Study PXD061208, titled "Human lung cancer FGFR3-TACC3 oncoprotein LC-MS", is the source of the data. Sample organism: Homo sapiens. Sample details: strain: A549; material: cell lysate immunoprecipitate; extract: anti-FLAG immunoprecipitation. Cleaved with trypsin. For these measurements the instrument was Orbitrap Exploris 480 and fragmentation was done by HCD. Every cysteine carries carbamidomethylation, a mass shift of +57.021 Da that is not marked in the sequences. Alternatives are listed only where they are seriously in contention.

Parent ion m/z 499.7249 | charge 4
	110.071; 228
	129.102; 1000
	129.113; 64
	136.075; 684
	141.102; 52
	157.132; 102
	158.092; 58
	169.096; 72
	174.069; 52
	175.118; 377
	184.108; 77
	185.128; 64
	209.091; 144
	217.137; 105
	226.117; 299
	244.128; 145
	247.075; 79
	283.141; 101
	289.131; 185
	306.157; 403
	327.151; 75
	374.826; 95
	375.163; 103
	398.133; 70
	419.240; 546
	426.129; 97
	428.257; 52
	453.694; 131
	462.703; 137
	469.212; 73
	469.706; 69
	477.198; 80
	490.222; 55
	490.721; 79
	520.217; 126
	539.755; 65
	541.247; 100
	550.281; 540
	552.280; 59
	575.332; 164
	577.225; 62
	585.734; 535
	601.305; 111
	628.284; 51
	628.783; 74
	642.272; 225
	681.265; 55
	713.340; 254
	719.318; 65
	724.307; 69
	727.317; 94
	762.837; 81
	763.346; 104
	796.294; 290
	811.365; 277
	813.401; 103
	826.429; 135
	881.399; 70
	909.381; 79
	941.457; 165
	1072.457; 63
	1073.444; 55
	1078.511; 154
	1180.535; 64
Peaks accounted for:
ion	m/z
imm(H)	110.071
imm(R)	129.113
imm(Y)	136.075
internal PA-CO	141.102
y1-NH3	158.092
internal PA	169.096
y1	175.118
internal DK	244.128
b2	247.075
internal PAN	283.141
y2-NH3	289.131
y2	306.157
b3	375.163
y3	419.240
y8^2	539.755
y13^3	541.247
y4	550.281
b10-NH3^2	577.225
b10^2	585.734
b11^2	642.272
y5	713.340
y11^2	727.317
y12^2	762.837
y13^2	811.365
y6	826.429
y7	941.457
y8	1078.511
Best match: MDKPANCTHDLYMIMR
ID confidence: near certain
Also possible: nothing close
Mods: only the fixed ones
Molecular formula: C83H134N24O25S4
Mass error: -6.5 ppm
Share of listed intensity explained: 56%
Bonds covered: 12 of 15
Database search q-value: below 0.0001
Organism: Homo sapiens
Neutral mass: 1994.870 Da
Order taken from the database: M1-D2, N6-T8